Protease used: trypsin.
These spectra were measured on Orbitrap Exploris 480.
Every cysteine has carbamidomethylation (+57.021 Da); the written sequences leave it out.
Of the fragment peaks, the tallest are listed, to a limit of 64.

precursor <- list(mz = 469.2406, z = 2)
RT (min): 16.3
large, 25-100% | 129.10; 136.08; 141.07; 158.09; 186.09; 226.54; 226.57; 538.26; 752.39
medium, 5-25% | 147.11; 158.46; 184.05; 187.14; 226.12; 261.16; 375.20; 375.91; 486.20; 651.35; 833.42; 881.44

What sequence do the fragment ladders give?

The precursor appears at m/z 469.2406 with charge 2+; its neutral mass is 936.467 Da.

Starting from water plus a proton (19.018), the y series reads from the C-terminus:
y1 147.11: +128.09 = K
y2 261.16: +114.05 = N
y3 375.20: +114.04 = N
y4 538.26: +163.06 = Y
y5 651.35: +113.09 = L/I
y6 752.39: +101.04 = T
Difference between MH+ and the last y ion: 185.08 = a gap consistent with A + N, or G + Q

Result: [185.08 Da]TLYNNK, incomplete where a mass is shown. L is written for L/I.

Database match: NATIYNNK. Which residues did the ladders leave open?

185.08: NA, 185.080 by calculation
Total: 936.466 Da calculated, 936.467 Da from the precursor.

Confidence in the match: 0.99
What each peak is: 147.11 y1 | 261.16 y2 | 375.20 y3 | 538.26 y4 | 651.35 y5 | 752.39 y6 | 186.09 b2 | 129.10 y1-18 | 158.09 a2 | 136.08 Imm-Y